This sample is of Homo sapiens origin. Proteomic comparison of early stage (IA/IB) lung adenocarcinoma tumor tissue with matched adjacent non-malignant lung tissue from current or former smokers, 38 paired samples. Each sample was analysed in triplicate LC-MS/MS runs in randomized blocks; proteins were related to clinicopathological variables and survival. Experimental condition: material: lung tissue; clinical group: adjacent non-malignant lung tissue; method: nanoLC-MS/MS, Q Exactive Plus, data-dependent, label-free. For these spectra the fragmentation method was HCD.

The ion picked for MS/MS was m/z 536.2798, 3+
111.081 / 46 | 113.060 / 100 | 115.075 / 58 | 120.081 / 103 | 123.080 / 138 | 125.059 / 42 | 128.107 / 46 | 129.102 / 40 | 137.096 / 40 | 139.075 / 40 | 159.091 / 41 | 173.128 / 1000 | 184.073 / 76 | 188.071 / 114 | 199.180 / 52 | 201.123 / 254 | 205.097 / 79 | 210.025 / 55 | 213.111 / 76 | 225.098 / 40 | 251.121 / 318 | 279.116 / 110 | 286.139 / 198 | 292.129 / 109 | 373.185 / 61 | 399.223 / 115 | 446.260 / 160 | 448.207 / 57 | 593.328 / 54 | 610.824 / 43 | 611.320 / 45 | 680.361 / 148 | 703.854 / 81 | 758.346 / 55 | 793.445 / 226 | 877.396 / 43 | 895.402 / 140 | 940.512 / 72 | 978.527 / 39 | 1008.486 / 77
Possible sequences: {"SLADVIIHEISHSW": 0.99}
Mods: none
Error: +1.5 ppm
Share of listed intensity explained: 53%
Cleavages seen: 8 of 13
Neutral mass: 1605.818 Da
Residues whose order the peaks leave open: S1-L2, A3-D4, V5-I6, I10-H12
Marked peaks: 159.09 [immonium W], 173.13 [a2], 201.12 [b2], 205.10 [y1], 225.10 [int(SH)], 286.14 [int(ADV)], 292.13 [y2], 399.22 [int(LADV)], 448.21 [y7²⁺], 610.82 [y10²⁺], 611.32 [y10²⁺ isotope], 703.85 [y12²⁺], 758.35 [y6], 877.40 [y7-H2O], 895.40 [y7], 978.53 [b9], 1008.49 [y8]